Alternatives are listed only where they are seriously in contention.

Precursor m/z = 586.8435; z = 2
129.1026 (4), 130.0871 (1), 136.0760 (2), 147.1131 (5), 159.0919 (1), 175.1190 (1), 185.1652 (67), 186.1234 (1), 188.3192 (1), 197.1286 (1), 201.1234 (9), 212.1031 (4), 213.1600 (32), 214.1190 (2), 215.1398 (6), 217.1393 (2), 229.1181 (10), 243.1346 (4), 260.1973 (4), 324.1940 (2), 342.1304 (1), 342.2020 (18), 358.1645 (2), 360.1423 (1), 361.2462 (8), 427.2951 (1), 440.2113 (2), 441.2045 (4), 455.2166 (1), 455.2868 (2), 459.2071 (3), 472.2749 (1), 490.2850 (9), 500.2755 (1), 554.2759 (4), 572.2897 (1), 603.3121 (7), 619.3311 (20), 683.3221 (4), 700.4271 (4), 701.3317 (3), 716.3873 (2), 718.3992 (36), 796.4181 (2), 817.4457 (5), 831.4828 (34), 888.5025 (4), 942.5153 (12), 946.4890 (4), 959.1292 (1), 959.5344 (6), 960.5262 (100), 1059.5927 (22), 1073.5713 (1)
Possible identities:
1) IVEIVEETLK (confidence 0.99)
Elemental formula: C53H93N11O18 | Calculated mass: 1171.6700 Da | Neutral mass: 1171.672 Da | Order not shown by the fragments: none
Labelled peaks: 129.1026 -> y1-H2O | 130.0871 -> y1-NH3 | 147.1131 -> y1 | 185.1652 -> a2 | 197.1286 -> TL-H2O internal | 201.1234 -> VE-CO internal | 213.1600 -> b2 | 215.1398 -> TL internal | 229.1181 -> VE internal | 243.1346 -> EI internal | 260.1973 -> y2 | 324.1940 -> b3-H2O | 342.1304 -> EET-H2O internal | 342.2020 -> b3 | 358.1645 -> VEE internal | 360.1423 -> EET internal | 361.2462 -> y3 | 427.2951 -> a4 | 455.2868 -> b4 | 459.2071 -> VEET internal | 472.2749 -> y4-H2O | 490.2850 -> y4 | 619.3311 -> y5 | 718.3992 -> y6 | 831.4828 -> y7 | 942.5153 -> y8-H2O | 960.5262 -> y8 | 1059.5927 -> y9

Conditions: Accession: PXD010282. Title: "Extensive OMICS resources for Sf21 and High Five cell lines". Species listed for the study: Spodoptera frugiperda and Trichoplusia ni. Experimental condition: strain: High Five; material: cells; extract: tryptic peptides, high pH reversed-phase prefractionated; method: MaxQuant Andromeda peak list, HCD FTMS. Enzymatic digestion was performed using trypsin. These are deconvoluted peaks, so an ion of higher charge, the precursor included, can appear at its 1+ m/z.